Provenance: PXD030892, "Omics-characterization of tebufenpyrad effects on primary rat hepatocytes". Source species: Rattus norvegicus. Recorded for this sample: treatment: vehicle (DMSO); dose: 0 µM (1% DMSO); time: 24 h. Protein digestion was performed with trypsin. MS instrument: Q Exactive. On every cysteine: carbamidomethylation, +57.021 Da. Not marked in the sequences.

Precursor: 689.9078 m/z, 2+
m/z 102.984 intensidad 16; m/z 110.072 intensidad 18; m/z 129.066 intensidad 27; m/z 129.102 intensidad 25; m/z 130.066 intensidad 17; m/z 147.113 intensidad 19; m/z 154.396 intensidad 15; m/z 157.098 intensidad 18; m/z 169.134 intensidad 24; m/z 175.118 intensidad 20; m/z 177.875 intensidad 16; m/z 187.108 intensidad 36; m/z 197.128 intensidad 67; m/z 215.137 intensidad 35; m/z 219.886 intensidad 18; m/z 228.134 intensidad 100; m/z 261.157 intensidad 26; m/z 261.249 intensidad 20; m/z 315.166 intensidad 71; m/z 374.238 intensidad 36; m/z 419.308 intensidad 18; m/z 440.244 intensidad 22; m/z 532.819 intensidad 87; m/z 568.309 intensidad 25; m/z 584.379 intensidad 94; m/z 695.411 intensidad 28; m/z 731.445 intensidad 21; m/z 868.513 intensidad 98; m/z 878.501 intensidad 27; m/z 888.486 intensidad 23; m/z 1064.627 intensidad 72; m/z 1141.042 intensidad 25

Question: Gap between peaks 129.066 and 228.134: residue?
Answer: The gap comes to 99.068. The residue that fits is valine (V), residue mass 99.068.

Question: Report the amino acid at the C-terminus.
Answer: Lysine [K].

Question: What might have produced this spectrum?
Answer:
#1 GAVSPVGVQPILNK (prob. 99%)

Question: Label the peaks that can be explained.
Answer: 129.066: b2; 129.102: y1-H2O; 147.113: y1; 157.098: VG internal; 169.134: PV-CO internal; 187.108: VS internal; 197.128: PV internal; 228.134: b3; 261.157: y2; 315.166: b4; 374.238: y3; 532.819: y10 2+; 568.309: b7; 584.379: y5; 695.411: y6-NH3; 868.513: y8; 1064.627: y10

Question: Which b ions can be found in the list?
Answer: b2, b3, b4 and b7.

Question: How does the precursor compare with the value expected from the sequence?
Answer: Theoretical m/z 689.9063; mass error +2.2 ppm.

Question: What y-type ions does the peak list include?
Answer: y1, y2, y3, y5, y8 and y10.

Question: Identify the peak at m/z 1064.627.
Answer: m/z 1064.627 is labelled y10, which refers to the last 10 residues (PVGVQPILNK), charge 1+.